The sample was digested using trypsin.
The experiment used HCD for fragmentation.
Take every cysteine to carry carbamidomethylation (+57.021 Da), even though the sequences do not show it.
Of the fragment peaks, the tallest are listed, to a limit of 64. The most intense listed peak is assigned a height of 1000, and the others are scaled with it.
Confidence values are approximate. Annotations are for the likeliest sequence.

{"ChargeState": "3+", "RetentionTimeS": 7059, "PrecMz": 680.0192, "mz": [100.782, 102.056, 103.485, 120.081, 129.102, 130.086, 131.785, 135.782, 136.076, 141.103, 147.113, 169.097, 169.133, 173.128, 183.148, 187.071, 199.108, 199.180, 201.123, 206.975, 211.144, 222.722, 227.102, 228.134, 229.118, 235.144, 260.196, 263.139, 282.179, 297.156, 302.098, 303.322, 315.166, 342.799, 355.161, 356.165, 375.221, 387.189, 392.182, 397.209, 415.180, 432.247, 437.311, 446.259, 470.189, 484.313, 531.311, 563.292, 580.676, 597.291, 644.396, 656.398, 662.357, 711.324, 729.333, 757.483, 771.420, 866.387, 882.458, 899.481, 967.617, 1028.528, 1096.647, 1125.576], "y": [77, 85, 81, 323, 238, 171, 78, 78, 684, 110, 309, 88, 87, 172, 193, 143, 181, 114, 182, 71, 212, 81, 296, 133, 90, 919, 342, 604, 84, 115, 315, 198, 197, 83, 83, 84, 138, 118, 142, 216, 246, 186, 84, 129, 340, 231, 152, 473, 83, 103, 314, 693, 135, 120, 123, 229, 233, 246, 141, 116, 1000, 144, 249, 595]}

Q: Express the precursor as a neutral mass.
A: Using (m/z − 1.00728) × 3, the mass is 2037.036 Da.

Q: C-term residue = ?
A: Lysine, symbol K.

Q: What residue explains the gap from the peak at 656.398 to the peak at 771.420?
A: A gap of 115.022 fits aspartate (D), residue mass 115.027.

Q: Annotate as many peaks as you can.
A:
* 102.056 = imm E
* 129.102 = y1-H2O+
* 130.086 = y1-NH3+
* 147.113 = y1+
* 187.071 = b2+
* 260.196 = y2+
* 282.179 = LAP internal
* 297.156 = INS-H2O internal
* 302.098 = b3+
* 315.166 = INS internal
* 355.161 = PEQ internal
* 375.221 = y3+
* 387.189 = a4+
* 397.209 = DPIA internal
* 415.180 = b4+
* 446.259 = y4+
* 470.189 = PEQD internal
* 563.292 = y10++
* 656.398 = y6+
* 711.324 = b7-H2O+
* 729.333 = b7+
* 771.420 = y7+
* 882.458 = y8-NH3+
* 899.481 = y8+
* 1028.528 = y9+
* 1125.576 = y10+

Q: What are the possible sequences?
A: ADDLINSLAPEQDPIADLK
How sure: 0.99

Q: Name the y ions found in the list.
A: y1, y2, y3, y4, y6, y7, y8, y9 and y10.

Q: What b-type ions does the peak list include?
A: b2, b3, b4 and b7.